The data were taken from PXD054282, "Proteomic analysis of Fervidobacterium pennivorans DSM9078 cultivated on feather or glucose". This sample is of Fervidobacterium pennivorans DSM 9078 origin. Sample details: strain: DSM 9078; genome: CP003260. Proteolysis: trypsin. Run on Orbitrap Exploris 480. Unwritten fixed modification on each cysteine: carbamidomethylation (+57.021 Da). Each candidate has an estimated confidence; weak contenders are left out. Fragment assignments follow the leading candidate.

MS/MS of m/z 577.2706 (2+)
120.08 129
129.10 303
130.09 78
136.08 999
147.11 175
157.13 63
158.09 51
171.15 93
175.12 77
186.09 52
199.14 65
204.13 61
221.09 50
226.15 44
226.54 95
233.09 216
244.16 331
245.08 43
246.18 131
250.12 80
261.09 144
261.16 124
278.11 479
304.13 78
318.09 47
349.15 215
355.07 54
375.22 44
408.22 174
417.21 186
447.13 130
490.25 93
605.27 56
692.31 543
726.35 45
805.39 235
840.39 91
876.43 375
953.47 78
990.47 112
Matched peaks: y1 at 147.11, y2 at 246.18, y3 at 375.22, y4 at 490.25, y5 at 605.27, y6 at 692.31, y7 at 805.39, y8 at 876.43, y9 at 990.47, b2 at 278.11, b3 at 349.15, y1-H2O at 129.10, y1-NH3 at 130.09, b2-NH3 at 261.09, a2 at 250.12, internal NA-CO at 158.09, internal NA at 186.09, internal DE at 245.08, internal SDD at 318.09, internal SDDE at 447.13, Y immonium at 136.08
Suggested sequence: YNAISDDEVK
Certainty: 99%
Next best: none
Calculated monoisotopic mass: 1152.5299 Da
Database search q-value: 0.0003
Organism: Fervidobacterium pennivorans
Observed mass: 1152.527 Da
Order not shown by the fragments: none